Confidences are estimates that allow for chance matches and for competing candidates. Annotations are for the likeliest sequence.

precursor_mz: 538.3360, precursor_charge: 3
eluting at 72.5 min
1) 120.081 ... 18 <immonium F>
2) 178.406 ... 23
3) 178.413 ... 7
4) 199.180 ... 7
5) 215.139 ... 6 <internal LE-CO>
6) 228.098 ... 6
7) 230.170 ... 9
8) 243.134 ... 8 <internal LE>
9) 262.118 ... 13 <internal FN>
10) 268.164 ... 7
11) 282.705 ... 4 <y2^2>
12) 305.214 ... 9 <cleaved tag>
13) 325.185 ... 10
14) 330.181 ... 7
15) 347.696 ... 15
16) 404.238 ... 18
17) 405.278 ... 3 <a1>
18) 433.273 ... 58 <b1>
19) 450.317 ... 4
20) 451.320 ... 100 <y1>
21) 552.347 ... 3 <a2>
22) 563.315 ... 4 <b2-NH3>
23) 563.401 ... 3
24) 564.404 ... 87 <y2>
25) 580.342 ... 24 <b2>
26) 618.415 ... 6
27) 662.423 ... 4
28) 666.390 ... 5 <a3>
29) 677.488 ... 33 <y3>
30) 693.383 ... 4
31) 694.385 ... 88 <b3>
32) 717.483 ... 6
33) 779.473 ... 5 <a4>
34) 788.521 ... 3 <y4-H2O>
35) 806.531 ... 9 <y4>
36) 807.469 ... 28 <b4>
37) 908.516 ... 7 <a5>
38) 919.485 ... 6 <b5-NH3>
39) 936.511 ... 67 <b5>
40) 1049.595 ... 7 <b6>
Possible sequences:
1. (tmtpro)-QFNLEIIK(tmtpro) [very high]
Calculated mass: 1611.9845 Da
Bonds covered: 7 of 7
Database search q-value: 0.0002
Protein: Protein furry homolog-like (FRYL, O94915)
Organism: Homo sapiens
Order taken from the database: none

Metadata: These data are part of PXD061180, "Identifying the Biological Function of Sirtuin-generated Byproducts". Source organism: Homo sapiens. The sample: strain: HCT116; material: cell lysate; extract: soluble fraction after 48-58 °C heat gradient; multiplexed treatments: water control, O-acetyl-ADP-ribose, ADP-ribose, nicotinamide, NAD, AMP (1 mM each). Protease: trypsin. Measured on Orbitrap Fusion Lumos (HCD).